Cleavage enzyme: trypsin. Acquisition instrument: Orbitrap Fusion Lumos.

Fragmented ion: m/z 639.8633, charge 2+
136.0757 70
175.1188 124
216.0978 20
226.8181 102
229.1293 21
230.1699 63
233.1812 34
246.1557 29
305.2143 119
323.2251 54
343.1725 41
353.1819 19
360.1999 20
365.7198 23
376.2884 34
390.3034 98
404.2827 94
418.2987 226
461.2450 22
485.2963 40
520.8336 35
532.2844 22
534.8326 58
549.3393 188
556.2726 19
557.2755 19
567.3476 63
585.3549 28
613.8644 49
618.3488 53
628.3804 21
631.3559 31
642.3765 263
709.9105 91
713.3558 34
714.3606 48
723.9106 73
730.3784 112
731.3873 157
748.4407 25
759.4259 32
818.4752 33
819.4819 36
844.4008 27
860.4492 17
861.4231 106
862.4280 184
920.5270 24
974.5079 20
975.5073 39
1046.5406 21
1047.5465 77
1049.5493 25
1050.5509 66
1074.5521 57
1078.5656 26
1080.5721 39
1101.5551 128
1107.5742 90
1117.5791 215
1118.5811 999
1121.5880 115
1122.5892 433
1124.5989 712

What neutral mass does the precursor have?
1277.712 Da = 2 × (m/z − 1.00728).

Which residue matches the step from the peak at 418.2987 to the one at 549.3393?
The residue matching the gap of 131.0406 is methionine (M), residue mass 131.0405.

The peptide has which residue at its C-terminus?
It is arginine (R).

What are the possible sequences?
  (tmtpro)-IMPTATNAR	99%

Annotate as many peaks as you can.
175.1188 (y1) | 246.1557 (y2) | 360.1999 (y3) | 461.2450 (y4) | 532.2844 (y5) | 730.3784 (y7) | 861.4231 (y8) | 418.2987 (b1) | 549.3393 (b2) | 818.4752 (b5) | 229.1293 (y2-NH3) | 343.1725 (y3-NH3) | 713.3558 (y7-NH3) | 844.4008 (y8-NH3) | 628.3804 (b3-H2O) | 390.3034 (a1) | 305.2143 (tag ion)

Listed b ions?
b1, b2 and b5.

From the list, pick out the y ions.
y1, y2, y3, y4, y5, y7 and y8.

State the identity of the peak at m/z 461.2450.
For m/z 461.2450, the assignment is y4: the last 4 residues (TNAR), charge 1+.

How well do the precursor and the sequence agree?
Theory gives m/z 639.8616; the error is then +2.7 ppm.